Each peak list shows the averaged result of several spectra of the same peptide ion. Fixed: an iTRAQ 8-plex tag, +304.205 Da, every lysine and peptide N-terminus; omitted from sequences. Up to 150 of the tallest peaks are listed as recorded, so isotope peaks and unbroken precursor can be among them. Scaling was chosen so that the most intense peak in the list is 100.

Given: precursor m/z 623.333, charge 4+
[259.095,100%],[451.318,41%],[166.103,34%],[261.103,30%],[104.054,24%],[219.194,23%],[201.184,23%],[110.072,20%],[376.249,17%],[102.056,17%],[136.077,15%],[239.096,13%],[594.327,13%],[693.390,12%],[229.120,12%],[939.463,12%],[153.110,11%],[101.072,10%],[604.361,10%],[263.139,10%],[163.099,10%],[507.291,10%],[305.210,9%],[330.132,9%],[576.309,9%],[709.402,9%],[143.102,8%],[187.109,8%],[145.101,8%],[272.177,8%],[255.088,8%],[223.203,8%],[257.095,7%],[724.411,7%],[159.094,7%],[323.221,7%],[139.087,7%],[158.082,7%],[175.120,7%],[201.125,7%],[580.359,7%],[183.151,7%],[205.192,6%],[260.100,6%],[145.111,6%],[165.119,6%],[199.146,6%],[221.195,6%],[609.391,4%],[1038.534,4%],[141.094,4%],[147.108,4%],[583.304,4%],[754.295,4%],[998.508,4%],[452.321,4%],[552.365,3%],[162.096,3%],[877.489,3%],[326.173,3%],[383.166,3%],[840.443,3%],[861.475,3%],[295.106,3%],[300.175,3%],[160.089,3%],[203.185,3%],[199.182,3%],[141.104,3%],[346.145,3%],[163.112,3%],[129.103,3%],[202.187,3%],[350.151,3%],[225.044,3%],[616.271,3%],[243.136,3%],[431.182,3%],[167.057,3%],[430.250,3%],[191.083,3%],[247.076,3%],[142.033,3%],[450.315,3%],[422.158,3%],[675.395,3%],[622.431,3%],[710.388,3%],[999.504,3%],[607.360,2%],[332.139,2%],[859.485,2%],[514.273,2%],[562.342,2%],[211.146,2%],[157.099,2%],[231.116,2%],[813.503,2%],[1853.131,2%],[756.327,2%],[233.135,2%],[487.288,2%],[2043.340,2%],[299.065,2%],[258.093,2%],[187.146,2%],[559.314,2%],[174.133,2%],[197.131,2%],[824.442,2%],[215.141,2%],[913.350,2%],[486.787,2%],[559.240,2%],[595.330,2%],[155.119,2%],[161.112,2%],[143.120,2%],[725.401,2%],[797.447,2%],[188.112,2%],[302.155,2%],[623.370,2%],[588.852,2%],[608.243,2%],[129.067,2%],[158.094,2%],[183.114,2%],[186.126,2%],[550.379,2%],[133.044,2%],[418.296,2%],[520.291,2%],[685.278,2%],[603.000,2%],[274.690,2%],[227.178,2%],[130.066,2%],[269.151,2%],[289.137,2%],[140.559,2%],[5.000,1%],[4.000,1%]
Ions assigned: y1 = 451.318, y2 = 580.359, y3 = 709.402, y4 = 840.443, y6 = 998.508, b1 = 376.249, b2 = 507.291, b3 = 594.327, b4 = 693.390, b5 = 824.442, b6 = 939.463, b7 = 1038.534, y2-H2O = 562.342, b3-H2O = 576.309, int. VMD = 346.145, immonium E = 102.056, immonium M = 104.054, tag ion = 305.210, y1+i = 452.321, b3+i = 595.330, y6+i = 999.504
Proposed sequence: AMSVMDVVELISAMEEK
Est. probability: 0.99
Other candidates: nothing close
Elemental formula: C93[13C]14H184N24[15N]2O34S3
Monoisotopic mass: 2489.3041 Da
Protein: Large ribosomal subunit protein bL12 (rplL, P0A7K2)
Order not fixed by the main ion series: V8-I11, S12-A13

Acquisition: Sample from Escherichia coli. Precursor fragmentation: HCD.